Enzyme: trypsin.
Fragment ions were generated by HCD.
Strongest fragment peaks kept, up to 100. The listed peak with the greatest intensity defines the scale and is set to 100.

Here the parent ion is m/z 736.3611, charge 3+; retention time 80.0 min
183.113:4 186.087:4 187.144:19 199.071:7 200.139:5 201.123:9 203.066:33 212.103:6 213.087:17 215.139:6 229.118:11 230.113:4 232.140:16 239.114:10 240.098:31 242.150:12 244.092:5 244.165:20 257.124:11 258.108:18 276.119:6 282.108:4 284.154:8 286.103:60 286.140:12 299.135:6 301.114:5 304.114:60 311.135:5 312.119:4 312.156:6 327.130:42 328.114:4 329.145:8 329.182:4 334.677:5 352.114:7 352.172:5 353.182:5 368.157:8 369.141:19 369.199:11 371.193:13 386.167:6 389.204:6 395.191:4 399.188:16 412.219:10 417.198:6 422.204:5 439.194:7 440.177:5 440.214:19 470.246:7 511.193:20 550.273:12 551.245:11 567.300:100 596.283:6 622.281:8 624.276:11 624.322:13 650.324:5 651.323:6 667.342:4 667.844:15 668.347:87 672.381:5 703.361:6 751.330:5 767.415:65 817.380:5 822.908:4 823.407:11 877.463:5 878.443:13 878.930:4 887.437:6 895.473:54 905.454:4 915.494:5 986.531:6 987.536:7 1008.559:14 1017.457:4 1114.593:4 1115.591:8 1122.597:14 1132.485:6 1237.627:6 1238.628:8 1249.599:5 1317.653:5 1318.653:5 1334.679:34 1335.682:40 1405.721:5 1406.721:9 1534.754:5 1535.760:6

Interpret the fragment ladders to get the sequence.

Precursor at m/z 736.3611 and 3+, hence neutral mass 2206.061 Da.

y ions: C-terminus first, starting mass water plus a proton (19.018):
y2 232.140: +213.122 = a gap consistent with G + R, or N + V
y3 369.199: +137.059 = H
y4 470.246: +101.047 = T
y5 567.300: +97.054 = P
y6 668.347: +101.047 = T
y7 767.415: +99.068 = V
y8 895.473: +128.058 = Q
y9 1008.559: +113.086 = L/I
y10 1122.597: +114.038 = N
y11 1237.627: +115.030 = D
y12 1334.679: +97.052 = P
y13 1405.721: +71.042 = A
y14 1534.754: +129.033 = E
From the final y ion to the whole peptide (MH+): 672.31 = a gap (residues unknown)

b series, reading in from the N-terminus, initial value a proton (1.007):
b2 203.066: +202.059 = a gap consistent with A + M, or C + V, or D + S
b3 304.114: +101.048 = T
b4 417.198: +113.084 = L/I

b 417.198 plus y 1534.754 differs from the neutral mass plus two protons by 256.12 = a gap consistent with Q + Q

That gives [202.059]TL[256.12]EAPDNLQVTPTH[213.122]; these steps do not settle the rest. I and L are not distinguished.

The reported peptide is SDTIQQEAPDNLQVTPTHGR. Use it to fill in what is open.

Gap 202.059 -> SD (202.059)
Gap 256.12 -> QQ (256.117)
Gap 213.122 -> GR (213.123)
The peptide's calculated mass is 2206.061 Da.

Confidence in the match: 99%
Peak identities: y2 +GR = 232.140 | y3 +H = 369.199 | y4 +T = 470.246 | y5 +P = 567.300 | y5^2 = 284.154 | y6 +T = 668.347 | y6^2 = 334.677 | y7 +V = 767.415 | y8 +Q = 895.473 | y9 +L = 1008.559 | y10 +N = 1122.597 | y11 +D = 1237.627 | y12 +P = 1334.679 | y12^2 = 667.844 | y13 +A = 1405.721 | y13^2 = 703.361 | y14 +E = 1534.754 | b2 +SD = 203.066 | b3 +T = 304.114 | b4 +I = 417.198 | y3-NH3 = 352.172 | y5-NH3 = 550.273 | y6-NH3 = 651.323 | y8-H2O = 877.463 | y8-NH3 = 878.443 | y12-NH3 = 1317.653 | y15-H2O^2 = 822.908 | y15-NH3^2 = 823.407 | y16-NH3^2 = 887.437 | b3-H2O = 286.103 | b4-H2O = 399.188 | a3 = 276.119 | a4 = 389.204 | int. VT-H2O = 183.113 | int. TI-CO = 187.144 | int. VT = 201.123 | int. PD = 213.087 | int. TI = 215.139 | int. QE-CO = 230.113 | int. TH = 239.114 | int. QE-H2O = 240.098 | int. IQ = 242.150 | int. QQ = 257.124 | int. QE = 258.108 | int. QEA-H2O = 311.135 | int. PDN = 327.130 | int. QEA = 329.145 | int. QVT = 329.182 | int. QQE-H2O = 368.157 | int. QQE = 386.167 | int. PDNL = 440.214 | int. PDNLQV = 667.342 | y11 13C = 1238.628 | y12-NH3 13C = 1318.653 | y12 13C = 1335.682 | y14 13C = 1535.760